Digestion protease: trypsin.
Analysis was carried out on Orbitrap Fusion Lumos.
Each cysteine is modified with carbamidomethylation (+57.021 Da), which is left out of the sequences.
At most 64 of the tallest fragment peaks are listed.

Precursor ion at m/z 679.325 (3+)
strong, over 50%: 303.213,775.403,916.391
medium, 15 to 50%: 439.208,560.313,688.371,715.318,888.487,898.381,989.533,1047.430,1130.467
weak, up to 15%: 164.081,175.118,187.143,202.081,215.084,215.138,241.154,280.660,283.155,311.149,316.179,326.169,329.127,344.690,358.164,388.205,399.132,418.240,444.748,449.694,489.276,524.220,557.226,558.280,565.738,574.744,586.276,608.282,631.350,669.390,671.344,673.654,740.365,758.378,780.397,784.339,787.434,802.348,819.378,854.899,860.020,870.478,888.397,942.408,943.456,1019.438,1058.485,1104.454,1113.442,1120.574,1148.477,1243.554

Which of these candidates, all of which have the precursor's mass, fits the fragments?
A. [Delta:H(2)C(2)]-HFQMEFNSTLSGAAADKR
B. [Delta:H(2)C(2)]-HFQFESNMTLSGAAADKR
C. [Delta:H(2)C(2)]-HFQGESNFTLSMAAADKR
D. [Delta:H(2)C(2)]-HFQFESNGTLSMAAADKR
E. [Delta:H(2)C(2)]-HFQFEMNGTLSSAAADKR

It's B: [Delta:H(2)C(2)]-HFQFESNMTLSGAAADKR. A count of matched b and y ions gives 22 for A, 28 for B, 11 for C, 17 for D and 14 for E.

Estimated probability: 0.90
Peaks accounted for:
m/z 164.08: b1
m/z 175.12: y1
m/z 187.14: TL-CO internal
m/z 202.08: SN internal
m/z 215.14: TL internal
m/z 280.66: y5++
m/z 283.16: a2
m/z 303.21: y2
m/z 311.15: b2
m/z 316.18: y6++
m/z 344.69: y7++
m/z 358.16: b5++
m/z 388.21: y8++
m/z 418.24: y3
m/z 439.21: b3
m/z 444.75: y9++
m/z 449.69: b7-H2O++
m/z 489.28: y4
m/z 524.22: b8++
m/z 558.28: a4
m/z 560.31: y5
m/z 565.74: b9-H2O++
m/z 574.74: b9++
m/z 586.28: b4
m/z 631.35: y6
m/z 671.34: y7-NH3
m/z 673.65: prec-NH3+++
m/z 688.37: y7
m/z 715.32: b5
m/z 758.38: y8-NH3
m/z 775.40: y8
m/z 784.34: b6-H2O
m/z 802.35: b6
m/z 854.90: y16-NH3++
m/z 870.48: y9-H2O
m/z 888.40: a7
m/z 888.49: y9
m/z 898.38: b7-H2O
m/z 916.39: b7
m/z 989.53: y10
m/z 1019.44: a8
m/z 1047.43: b8
m/z 1120.57: y11
m/z 1130.47: b9-H2O
m/z 1148.48: b9
m/z 1243.55: b10-H2O